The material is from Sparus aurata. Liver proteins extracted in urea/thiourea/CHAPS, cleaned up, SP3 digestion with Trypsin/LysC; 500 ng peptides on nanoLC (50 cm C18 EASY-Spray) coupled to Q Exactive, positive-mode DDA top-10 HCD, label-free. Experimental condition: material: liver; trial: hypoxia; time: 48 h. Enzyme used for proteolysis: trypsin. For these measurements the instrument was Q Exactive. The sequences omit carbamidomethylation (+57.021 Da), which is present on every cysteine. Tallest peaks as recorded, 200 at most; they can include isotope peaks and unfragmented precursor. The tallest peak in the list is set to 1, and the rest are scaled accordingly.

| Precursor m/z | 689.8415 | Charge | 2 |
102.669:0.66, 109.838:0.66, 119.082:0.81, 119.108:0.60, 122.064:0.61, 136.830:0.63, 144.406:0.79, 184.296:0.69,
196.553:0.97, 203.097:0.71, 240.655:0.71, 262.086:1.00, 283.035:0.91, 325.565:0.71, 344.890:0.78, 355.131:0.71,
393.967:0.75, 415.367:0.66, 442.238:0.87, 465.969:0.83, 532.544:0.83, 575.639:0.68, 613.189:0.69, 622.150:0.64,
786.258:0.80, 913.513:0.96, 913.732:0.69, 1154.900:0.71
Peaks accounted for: 913.51 (y9); 262.09 (b2 +TC)
Call: TCGFGPEAVVSVR
Confidence in the match: 0.60